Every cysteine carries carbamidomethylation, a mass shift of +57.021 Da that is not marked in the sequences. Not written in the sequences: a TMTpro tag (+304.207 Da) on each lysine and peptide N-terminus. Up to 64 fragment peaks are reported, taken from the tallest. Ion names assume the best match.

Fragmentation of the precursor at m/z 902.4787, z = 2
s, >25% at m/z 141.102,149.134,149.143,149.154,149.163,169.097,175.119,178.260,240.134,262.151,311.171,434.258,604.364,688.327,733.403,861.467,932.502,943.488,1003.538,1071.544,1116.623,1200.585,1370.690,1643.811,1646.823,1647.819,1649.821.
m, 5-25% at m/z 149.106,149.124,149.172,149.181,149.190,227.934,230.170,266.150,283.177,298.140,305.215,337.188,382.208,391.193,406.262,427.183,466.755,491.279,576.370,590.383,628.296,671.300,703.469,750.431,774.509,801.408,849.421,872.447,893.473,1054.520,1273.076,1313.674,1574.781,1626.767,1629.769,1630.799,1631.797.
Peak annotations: int. PA-CO at 141.10, int. PA at 169.10, y(1) at 175.12, y(2) at 262.15, int. PAE at 298.14, tag ion at 305.22, y(3) at 391.19, a(1) at 406.26, int. PAEE at 427.18, b(1) at 434.26, b(2) at 491.28, a(3) at 576.37, b(3) at 604.36, y(6)-NH3 at 671.30, y(6) at 688.33, b(4) at 733.40, y(7) at 801.41, b(5) at 861.47, y(8) at 872.45, precursor-H2O^2+ at 893.47, b(6) at 932.50, y(9) at 943.49, b(7) at 1003.54, y(10)-NH3 at 1054.52, y(10) at 1071.54, b(8) at 1116.62, y(11) at 1200.59, y(12) at 1313.67, y(13) at 1370.69
Best hit: EGLEQAALPAEESR
Assignment confidence: near certain
Elemental formula: C70[13C]7H127N19[15N]2O28
Calculated mass: 1802.9335 Da
Cleavages seen: 11 of 13
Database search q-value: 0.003
Organism: Mus musculus
Neutral mass: 1802.943 Da
Specificity: one end was not made by the enzyme
Order taken from the database: P9-E11

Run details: Organism: Mus musculus. The protease used was trypsin. Which instrument and fragmentation? Orbitrap Fusion Lumos and HCD.